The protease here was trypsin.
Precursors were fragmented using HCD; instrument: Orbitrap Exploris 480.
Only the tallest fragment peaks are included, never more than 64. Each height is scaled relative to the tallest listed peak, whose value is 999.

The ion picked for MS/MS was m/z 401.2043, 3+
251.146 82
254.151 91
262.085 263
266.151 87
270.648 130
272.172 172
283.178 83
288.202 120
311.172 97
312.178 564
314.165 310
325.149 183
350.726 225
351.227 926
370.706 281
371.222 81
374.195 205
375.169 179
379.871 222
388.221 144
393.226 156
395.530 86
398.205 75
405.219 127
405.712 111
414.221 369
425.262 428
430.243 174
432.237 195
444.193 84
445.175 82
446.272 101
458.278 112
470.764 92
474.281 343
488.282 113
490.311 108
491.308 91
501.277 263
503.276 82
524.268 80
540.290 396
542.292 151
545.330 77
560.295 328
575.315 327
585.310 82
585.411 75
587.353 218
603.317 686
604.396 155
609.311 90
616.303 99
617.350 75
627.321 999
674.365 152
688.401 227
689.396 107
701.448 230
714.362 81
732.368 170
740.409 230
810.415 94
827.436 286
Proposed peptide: M[+15.9949]NLSLSDLHR [very strong]
Elemental formula: C49H84N16O17S
Cleavages seen: 7 of 9
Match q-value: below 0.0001
Peaks accounted for:
251.146 82 n/a
254.151 91 n/a
262.085 263 b2
266.151 87 n/a
270.648 130 y4 2+
272.172 172 n/a
283.178 83 n/a
288.202 120 n/a
311.172 97 b3-CH4SO
312.178 564 y2
314.165 310 y5 2+
325.149 183 n/a
350.726 225 n/a
351.227 926 n/a
370.706 281 y6 2+
371.222 81 n/a
374.195 205 n/a
375.169 179 b3
379.871 222 p-CH4SO 3+
388.221 144 n/a
393.226 156 n/a
395.530 86 p-NH3 3+
398.205 75 b4-CH4SO
405.219 127 y7-H2O 2+
405.712 111 y7-NH3 2+
414.221 369 y7 2+
425.262 428 y3
430.243 174 n/a
432.237 195 n/a
444.193 84 b4-H2O
445.175 82 b4-NH3
446.272 101 n/a
458.278 112 n/a
470.764 92 y8 2+
474.281 343 n/a
488.282 113 n/a
490.311 108 n/a
491.308 91 n/a
501.277 263 n/a
503.276 82 n/a
524.268 80 n/a
540.290 396 y4
542.292 151 n/a
545.330 77 n/a
560.295 328 n/a
575.315 327 n/a
585.310 82 n/a
585.411 75 n/a
587.353 218 n/a
603.317 686 n/a
604.396 155 n/a
609.311 90 y5-H2O
616.303 99 n/a
617.350 75 n/a
627.321 999 y5
674.365 152 n/a
688.401 227 n/a
689.396 107 n/a
701.448 230 n/a
714.362 81 n/a
732.368 170 n/a
740.409 230 y6
810.415 94 y7-NH3
827.436 286 y7